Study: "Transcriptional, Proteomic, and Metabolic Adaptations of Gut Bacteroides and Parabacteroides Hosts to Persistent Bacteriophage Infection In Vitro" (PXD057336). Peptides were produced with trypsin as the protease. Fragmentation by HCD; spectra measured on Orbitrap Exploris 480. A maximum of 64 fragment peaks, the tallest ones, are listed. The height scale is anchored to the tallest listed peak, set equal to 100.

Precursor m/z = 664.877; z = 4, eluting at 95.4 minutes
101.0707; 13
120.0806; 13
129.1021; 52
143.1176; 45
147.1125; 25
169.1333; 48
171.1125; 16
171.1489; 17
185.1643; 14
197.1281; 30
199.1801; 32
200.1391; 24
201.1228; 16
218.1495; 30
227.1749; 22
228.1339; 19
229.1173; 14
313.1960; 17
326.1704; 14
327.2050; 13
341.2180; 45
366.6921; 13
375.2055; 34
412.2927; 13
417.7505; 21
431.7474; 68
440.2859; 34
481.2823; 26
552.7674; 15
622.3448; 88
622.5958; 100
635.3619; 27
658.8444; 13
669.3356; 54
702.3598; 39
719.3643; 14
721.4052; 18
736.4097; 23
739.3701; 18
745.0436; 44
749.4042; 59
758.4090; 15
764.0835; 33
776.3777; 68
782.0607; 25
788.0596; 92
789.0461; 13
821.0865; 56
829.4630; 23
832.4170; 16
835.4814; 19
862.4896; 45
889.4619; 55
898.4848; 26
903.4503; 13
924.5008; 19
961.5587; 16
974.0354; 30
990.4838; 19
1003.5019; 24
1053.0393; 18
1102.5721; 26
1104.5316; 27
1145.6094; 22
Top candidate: AVPVETIVETSRIPESIVTFRQGK
Estimated probability: 90%
Chemical formula: C118H198N32O37 | Theoretical neutral mass: 2655.4596 Da | Explained intensity: 23% | Cleavages seen: 8 of 23 | From protein: OmpA family protein (DWX27_07550, A0A3E4KW00) | Organism: Bacteroides intestinalis
Annotation: 622.3448 y11-H2O++ | 129.1021 y1-H2O | 143.1176 a2 | 764.0835 y20+++ | 974.0354 y17++ | 635.3619 y5 | 147.1125 y1 | 736.4097 y6 | 829.4630 y22+++ | 924.5008 y16++ | 835.4814 y7 | 171.1125 b2 | 326.1704 internal PVE | 101.0707 Imm-Q | 120.0806 Imm-F
Further peaks fit a co-eluting peptide: GVRPPQNLVEQVASRPYDVLNSAEAREEAK/5 at m/z 665.35, with 218.1495 y2 | 313.1960 b3 | 749.4042 b7 | 832.4170 y7 | 862.4896 b8 | 903.4503 y8 | 961.5587 b9 | 990.4838 y9 | 1104.5316 y10